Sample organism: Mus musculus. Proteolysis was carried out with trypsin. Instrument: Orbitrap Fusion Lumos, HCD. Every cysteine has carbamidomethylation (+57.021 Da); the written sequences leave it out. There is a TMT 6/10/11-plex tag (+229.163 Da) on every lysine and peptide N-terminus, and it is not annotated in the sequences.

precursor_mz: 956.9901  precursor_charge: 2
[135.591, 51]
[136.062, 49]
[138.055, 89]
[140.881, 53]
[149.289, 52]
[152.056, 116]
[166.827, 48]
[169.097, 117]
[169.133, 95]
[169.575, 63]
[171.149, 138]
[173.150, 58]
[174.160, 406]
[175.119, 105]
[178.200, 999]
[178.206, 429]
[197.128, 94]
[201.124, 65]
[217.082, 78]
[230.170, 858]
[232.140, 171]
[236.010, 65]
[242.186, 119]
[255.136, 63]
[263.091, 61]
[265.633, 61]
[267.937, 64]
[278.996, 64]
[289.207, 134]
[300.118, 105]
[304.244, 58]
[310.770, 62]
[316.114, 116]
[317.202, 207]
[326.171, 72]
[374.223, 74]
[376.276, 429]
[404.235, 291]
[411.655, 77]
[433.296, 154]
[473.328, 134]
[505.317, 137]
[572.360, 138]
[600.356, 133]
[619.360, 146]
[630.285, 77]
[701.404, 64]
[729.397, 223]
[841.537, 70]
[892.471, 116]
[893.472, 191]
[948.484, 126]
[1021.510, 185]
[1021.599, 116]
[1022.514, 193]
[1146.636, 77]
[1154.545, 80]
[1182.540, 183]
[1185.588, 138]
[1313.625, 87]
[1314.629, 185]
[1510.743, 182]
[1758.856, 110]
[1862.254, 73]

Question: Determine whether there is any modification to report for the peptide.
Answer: No.

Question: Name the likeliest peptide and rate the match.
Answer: SSPVEYECINEK
Est. probability: 0.99

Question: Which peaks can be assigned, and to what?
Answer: 230.170 -> tag ion, 289.207 -> a1, 317.202 -> b1, 326.171 -> internal PVE, 376.276 -> y1, 404.235 -> b2, 505.317 -> y2, 572.360 -> a4, 600.356 -> b4, 619.360 -> y3, 701.404 -> a5, 729.397 -> b5, 948.484 -> parent-NH3^2+, 1021.510 -> b7, 1022.514 -> b7 M+1, 1313.625 -> y8

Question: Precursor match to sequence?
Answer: The expected m/z is 956.9900, making the error +0.1 ppm.

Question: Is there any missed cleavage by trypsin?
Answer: There are none.

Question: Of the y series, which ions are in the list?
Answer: y1, y2, y3 and y8.